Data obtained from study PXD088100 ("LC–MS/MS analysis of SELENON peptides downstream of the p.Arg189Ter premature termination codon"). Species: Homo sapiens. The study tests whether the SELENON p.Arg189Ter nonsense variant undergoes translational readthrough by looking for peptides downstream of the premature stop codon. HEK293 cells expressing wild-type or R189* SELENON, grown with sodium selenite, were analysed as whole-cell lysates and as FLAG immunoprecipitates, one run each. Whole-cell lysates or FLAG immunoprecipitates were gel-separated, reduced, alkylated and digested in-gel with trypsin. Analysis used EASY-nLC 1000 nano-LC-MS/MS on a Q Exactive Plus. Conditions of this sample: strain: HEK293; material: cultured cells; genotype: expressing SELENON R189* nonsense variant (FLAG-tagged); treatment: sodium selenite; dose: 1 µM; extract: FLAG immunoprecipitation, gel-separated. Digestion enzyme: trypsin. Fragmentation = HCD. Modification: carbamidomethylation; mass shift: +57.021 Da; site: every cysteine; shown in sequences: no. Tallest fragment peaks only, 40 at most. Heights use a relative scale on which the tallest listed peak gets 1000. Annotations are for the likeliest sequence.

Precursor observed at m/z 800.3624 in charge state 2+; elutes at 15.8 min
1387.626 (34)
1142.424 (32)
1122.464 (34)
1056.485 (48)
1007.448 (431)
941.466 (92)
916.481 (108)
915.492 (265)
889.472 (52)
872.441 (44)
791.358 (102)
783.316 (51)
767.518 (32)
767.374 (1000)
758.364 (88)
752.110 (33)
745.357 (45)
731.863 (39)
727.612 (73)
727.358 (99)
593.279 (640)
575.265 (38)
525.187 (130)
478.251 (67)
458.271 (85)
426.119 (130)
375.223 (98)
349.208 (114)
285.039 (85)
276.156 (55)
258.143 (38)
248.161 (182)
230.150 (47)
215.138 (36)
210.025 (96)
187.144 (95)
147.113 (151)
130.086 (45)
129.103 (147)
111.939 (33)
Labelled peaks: 593.279: y5 | 1007.448: b9 | 248.161: y2 | 147.113: y1 | 129.103: y1-H2O | 349.208: y3 | 791.358: parent-H2O++ | 478.251: y4 | 230.150: y2-H2O | 130.086: y1-NH3 | 575.265: y5-H2O | 1387.626: y12 | 1122.464: b10
Best match: DPDDSHLNLDETTK (high, 85%)
Theoretical neutral mass: 1598.7060 Da; Error: +2.6 ppm; Share of listed intensity explained: 41%; Measured neutral mass: 1598.710 Da; Cleavage: one end was not made by the enzyme